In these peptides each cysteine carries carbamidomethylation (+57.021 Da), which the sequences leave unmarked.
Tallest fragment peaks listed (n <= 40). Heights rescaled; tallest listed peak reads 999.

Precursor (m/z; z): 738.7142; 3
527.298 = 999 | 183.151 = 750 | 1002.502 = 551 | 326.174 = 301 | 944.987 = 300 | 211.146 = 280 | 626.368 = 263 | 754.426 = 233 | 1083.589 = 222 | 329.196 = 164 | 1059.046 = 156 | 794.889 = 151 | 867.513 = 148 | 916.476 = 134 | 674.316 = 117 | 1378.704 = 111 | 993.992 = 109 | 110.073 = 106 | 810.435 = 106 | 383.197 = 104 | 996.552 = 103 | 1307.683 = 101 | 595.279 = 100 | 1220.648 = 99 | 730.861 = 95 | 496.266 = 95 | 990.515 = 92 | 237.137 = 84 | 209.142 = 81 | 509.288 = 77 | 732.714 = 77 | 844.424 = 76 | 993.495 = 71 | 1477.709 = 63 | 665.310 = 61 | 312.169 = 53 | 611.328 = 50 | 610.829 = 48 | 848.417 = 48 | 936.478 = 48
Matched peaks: {"329.196": "y3 +PGR", "527.298": "y5 +PT", "626.368": "y6 +V", "754.426": "y7 +Q", "867.513": "y8 +L", "996.552": "y9 +E", "1083.589": "y10 +S", "1220.648": "y11 +H", "610.829": "y11++", "1307.683": "y12 +S", "810.435": "y15++ +LQA", "916.476": "y17++ +PD", "944.987": "y18++ +G", "1002.502": "y19++ +D", "1059.046": "y20++ +L", "211.146": "b2 +PL", "326.174": "b3 +D", "383.197": "b4 +G", "595.279": "b6 +PD", "674.316": "b13++", "730.861": "b14++ +L", "794.889": "b15++ +Q", "844.424": "b16++ +V", "312.169": "y3-NH3", "509.288": "y5-H2O", "936.478": "y18-NH3++", "993.495": "y19-H2O++", "993.992": "y19-NH3++", "665.310": "b13-H2O++", "183.151": "a2", "732.714": "p-H2O+++", "110.073": "imm. H", "611.328": "y11++ 13C"}
Call: PLDGPDLQASHSELQVPTPGR
ID confidence: 99%
Formula: C95H152N28O33
Calculated mass: 2213.1077 Da
Intensity explained: 92%
Backbone bonds with an ion: 14 of 20
Organism: Homo sapiens
Observed mass: 2213.121 Da

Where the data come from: The sample comes from Homo sapiens. Fragmentation used: HCD.